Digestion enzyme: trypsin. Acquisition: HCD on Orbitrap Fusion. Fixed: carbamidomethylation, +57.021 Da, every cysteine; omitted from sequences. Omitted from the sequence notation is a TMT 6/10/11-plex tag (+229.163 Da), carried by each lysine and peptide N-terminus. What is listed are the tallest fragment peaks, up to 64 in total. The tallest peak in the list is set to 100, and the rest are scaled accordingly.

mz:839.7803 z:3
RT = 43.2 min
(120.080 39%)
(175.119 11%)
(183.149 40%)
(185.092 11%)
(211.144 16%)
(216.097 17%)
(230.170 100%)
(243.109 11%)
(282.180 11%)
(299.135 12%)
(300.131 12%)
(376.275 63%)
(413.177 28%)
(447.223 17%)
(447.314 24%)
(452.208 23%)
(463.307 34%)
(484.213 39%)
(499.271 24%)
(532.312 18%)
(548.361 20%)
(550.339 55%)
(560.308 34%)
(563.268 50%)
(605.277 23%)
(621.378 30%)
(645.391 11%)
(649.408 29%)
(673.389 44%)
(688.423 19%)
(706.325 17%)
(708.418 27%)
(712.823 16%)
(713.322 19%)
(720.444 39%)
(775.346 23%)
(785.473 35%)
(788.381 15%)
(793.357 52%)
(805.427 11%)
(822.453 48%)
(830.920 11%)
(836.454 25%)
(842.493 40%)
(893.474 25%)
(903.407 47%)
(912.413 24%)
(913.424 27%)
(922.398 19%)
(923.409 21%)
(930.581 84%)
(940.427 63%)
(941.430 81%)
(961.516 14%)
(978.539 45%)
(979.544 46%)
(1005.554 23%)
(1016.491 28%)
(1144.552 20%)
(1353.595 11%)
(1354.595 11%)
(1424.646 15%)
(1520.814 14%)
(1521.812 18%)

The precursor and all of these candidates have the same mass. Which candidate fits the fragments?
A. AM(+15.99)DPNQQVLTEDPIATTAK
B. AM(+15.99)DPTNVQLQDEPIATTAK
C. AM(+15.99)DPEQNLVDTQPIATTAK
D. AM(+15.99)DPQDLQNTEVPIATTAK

D, sequence AM(+15.99)DPQDLQNTEVPIATTAK.

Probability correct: 0.99
Annotated peaks:
230.170,intact tag
282.180,PIA internal
376.275,y1
447.314,y2
499.271,b3-CH4SO
548.361,y3
563.268,b3
649.408,y4
720.444,y5
788.381,b5
903.407,b6
930.581,y7
1016.491,b7
1144.552,b8